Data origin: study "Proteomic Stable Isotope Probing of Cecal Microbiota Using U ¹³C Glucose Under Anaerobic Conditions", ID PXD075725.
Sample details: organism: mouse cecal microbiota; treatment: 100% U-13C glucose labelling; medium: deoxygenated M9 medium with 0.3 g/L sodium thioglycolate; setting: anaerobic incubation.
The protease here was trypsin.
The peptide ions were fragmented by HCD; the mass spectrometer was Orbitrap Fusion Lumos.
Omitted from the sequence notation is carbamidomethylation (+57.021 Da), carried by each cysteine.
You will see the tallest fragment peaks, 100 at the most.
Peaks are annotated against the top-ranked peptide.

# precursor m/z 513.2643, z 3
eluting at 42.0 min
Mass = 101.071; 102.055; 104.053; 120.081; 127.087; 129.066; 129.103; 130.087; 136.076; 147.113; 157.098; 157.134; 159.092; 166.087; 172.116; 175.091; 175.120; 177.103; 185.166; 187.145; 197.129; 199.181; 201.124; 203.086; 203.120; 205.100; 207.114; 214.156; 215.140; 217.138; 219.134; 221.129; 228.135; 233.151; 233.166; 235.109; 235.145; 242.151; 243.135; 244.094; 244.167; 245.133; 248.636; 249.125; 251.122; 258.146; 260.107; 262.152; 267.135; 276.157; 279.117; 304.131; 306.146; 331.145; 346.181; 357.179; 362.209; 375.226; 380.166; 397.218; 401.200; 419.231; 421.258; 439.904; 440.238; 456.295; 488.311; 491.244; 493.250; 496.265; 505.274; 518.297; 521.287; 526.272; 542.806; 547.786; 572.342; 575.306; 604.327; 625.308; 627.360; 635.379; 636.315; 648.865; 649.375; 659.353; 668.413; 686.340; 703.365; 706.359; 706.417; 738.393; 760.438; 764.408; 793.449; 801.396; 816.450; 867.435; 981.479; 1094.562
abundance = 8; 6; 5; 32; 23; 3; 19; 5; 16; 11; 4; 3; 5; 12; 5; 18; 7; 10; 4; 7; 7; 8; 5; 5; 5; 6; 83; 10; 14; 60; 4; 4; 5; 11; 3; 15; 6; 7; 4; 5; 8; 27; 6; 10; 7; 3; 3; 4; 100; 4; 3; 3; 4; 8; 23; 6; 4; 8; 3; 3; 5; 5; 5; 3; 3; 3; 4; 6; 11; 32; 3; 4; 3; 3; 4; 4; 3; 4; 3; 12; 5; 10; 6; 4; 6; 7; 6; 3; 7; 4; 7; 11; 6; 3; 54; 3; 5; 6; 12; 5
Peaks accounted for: 101.071 = Imm-Q, 102.055 = Imm-E, 104.053 = Imm-M, 175.091 = a2, 175.120 = y1, 203.086 = b2, 248.636 = y4++, 262.152 = y2, 331.145 = b3, 491.244 = y8++, 496.265 = y4, 547.786 = y9++, 604.327 = y10++, 625.308 = y5, 659.353 = y11-H2O++, 738.393 = y6, 867.435 = y7, 981.479 = y8, 1094.562 = y9
Possible sequences:
* AMQIINELEPHSR (0.99)
Mods: none | Share of listed intensity explained: 16% | Cleavages seen: 10 of 12 | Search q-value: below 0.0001 | Neutral mass: 1536.771 Da | Order not fixed by the main ion series: A1-M2, P10-H11